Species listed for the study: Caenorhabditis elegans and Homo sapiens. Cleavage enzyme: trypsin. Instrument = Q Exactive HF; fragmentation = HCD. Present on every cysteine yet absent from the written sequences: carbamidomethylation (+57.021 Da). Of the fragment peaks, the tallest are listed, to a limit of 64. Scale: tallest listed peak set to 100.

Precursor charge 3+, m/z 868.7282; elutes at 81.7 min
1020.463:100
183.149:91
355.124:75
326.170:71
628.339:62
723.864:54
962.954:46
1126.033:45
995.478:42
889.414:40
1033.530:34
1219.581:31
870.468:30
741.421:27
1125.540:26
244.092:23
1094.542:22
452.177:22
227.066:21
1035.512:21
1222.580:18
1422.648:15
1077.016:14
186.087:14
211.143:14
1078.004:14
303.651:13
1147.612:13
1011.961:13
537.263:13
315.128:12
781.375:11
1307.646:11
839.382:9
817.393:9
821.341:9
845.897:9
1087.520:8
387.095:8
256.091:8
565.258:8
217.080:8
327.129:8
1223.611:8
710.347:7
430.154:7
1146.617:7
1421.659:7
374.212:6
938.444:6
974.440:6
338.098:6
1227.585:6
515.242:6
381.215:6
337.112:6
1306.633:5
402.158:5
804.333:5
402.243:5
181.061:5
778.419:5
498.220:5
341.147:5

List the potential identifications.
(pyro)-QDQPIDFSEDARPSPCYQLAQR
Assignment confidence: firm
Close rivals: -

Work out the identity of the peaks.
183.15 [internal PI-CO]; 211.14 [internal PI]; 217.08 [internal SE]; 227.07 [b2]; 244.09 [internal DQ]; 326.17 [internal PID]; 327.13 [a3]; 337.11 [b3-H2O]; 338.10 [b3-NH3]; 341.15 [internal DQP]; 355.12 [b3]; 374.21 [y3]; 452.18 [b4]; 537.26 [a5]; 565.26 [b5]; 723.86 [y12++]; 778.42 [y6]; 781.38 [y13++]; 845.90 [y14++]; 889.41 [y15++]; 938.44 [y7]; 962.95 [y16++]; 1011.96 [y17-NH3++]; 1020.46 [y17++]; 1035.51 [y8]; 1077.02 [y18++]; 1125.54 [y19++]; 1126.03 [y19++ 13C]; 1219.58 [y10]

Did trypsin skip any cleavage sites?
Zero missed sites.

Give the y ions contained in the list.
y3, y6, y7, y8, y10, y12, y13, y14, y15, y16, y17, y18 and y19.